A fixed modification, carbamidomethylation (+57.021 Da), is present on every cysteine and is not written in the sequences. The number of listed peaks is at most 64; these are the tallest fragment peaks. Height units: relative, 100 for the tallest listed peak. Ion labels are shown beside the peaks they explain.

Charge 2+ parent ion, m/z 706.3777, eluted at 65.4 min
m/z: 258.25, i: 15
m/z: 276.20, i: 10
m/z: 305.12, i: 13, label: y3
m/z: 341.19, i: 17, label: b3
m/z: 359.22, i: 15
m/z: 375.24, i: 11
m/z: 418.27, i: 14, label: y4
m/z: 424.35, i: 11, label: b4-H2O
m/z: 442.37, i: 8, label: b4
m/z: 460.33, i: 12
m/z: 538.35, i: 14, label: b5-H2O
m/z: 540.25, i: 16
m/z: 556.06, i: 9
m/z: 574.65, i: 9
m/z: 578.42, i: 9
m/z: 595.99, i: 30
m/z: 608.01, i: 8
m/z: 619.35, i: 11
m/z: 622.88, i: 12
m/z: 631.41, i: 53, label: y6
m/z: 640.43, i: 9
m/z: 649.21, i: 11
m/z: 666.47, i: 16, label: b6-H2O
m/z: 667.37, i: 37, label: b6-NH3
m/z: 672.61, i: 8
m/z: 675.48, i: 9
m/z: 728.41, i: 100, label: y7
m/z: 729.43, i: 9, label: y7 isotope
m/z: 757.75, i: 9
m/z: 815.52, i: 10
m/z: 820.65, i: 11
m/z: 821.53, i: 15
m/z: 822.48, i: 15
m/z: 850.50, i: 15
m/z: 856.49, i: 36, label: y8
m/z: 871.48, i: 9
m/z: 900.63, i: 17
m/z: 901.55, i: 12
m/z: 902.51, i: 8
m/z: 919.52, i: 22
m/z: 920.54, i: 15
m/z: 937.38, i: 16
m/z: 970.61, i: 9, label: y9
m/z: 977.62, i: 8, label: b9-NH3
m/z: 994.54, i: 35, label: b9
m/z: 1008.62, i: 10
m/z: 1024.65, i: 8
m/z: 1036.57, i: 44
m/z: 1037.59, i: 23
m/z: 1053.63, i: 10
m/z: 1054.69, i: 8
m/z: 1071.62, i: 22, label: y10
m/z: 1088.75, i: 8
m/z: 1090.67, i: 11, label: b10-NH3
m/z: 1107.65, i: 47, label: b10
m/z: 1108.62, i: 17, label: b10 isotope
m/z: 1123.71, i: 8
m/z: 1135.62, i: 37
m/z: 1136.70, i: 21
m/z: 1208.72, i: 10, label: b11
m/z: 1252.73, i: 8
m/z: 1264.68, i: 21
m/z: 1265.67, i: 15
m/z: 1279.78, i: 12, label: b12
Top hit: NIITNQPNVITAN, probability 99%
Modified residues: none | Formula: C60H102N18O21 | Precursor mass error: -4.1 ppm | Bond coverage: 9 of 12 | Neutral mass: 1410.741 Da | Residues the ladder does not order: N1-I3, N8-V9

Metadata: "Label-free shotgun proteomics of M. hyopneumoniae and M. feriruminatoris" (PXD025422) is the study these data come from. Organisms in this study: Mesomycoplasma hyopneumoniae 232 and Mycoplasma feriruminatoris. Proteolysis: trypsin. The fragmentation method was CID, and the measurements were made on LTQ Orbitrap Velos. The fragment scans are low resolution (about ±0.5 m/z).